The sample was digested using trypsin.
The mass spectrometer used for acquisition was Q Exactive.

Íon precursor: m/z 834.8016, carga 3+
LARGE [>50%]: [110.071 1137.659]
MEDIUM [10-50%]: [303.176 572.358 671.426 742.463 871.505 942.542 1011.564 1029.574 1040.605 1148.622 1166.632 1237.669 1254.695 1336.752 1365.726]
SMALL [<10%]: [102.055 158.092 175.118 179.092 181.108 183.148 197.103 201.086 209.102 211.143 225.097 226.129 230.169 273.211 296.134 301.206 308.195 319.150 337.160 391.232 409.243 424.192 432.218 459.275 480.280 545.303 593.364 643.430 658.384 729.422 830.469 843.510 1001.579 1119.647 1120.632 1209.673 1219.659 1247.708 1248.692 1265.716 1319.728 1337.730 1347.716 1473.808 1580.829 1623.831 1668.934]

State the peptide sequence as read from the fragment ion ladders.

The precursor has m/z 834.8016 and charge 3+, which gives a neutral mass of 2501.383 Da.

Series: y; read from: C-terminus; start: water plus a proton (19.018):
y1 175.118: +156.100 = R
y ion 303.176: +128.058 = tentatively Q, or A + G, order unknown
y ion 432.218: +129.042 = E
y ion 545.303: +113.085 = L/I
y ion 658.384: +113.081 = L/I
y ion 729.422: +71.038 = A
y ion 830.469: +101.047 = T
y ion 1040.605: +210.136 = tentatively L/I + P, order unknown
y ion 1137.659: +97.054 = P
y ion 1265.716: +128.057 = Q
y ion 1336.752: +71.036 = A
y ion 1473.808: +137.056 = H
Last y ion to MH+: 1028.58 = unidentified residues

The b-ion series, read from the N-terminus, with a start of 1.007 (one proton):
b1 301.206: +300.199 = A with the terminal +229.16
b3 459.275: +158.069 = tentatively A + S, or G + T, order unknown
b4 572.358: +113.083 = L/I
b5 671.426: +99.068 = V
b6 742.463: +71.037 = A
b7 871.505: +129.042 = E
b8 942.542: +71.037 = A
b9 1029.574: +87.032 = S
b10 1166.632: +137.058 = H
b11 1237.669: +71.037 = A
b12 1365.726: +128.057 = Q

These singly charged ions give only part of the sequence: [TMT6plex]-A(158.069 Da)LVAEASHAQP(210.136 Da)TALLE(128.058 Da)R. L is written for L/I.

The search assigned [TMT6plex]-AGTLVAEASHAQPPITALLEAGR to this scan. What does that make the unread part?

158.069 = GT (calculated 158.069)
210.136 = PI (calculated 210.137)
128.058 = AG (calculated 128.059)
Calculated mass 2501.380 Da; observed 2501.383 Da.

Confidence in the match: 99%
Peaks accounted for:
ion	m/z
imm. E	102.055
imm. H	110.071
y(1)-NH3	158.092
y(1)	175.118
int. HA-CO	181.108
int. PI-CO	183.148
int. SH-CO	197.103
int. AE	201.086
int. HA	209.102
int. PI	211.143
int. SH	225.097
whole tag	230.169
a(1)	273.211
int. ASH	296.134
b(1)	301.206
y(3)	303.176
int. PPI	308.195
int. HAQ	337.160
int. PPIT	409.243
int. SHAQ	424.192
y(4)	432.218
b(3)	459.275
int. PPITA	480.280
y(5)	545.303
b(4)	572.358
int. PPITAL	593.364
a(5)	643.430
y(6)	658.384
b(5)	671.426
y(7)	729.422
b(6)	742.463
y(8)	830.469
a(7)	843.510
b(7)	871.505
b(8)	942.542
a(9)	1001.579
b(9)-H2O	1011.564
b(9)	1029.574
y(10)	1040.605
y(11)-H2O	1119.647
y(11)-NH3	1120.632
y(11)	1137.659
b(10)-H2O	1148.622
b(10)	1166.632
a(11)	1209.673
b(11)-H2O	1219.659
b(11)	1237.669
y(12)-H2O	1247.708
y(12)-NH3	1248.692
y(12)	1265.716
y(13)-NH3	1319.728
y(13)	1336.752
a(12)	1337.730
b(12)-H2O	1347.716
b(12)	1365.726
y(14)	1473.808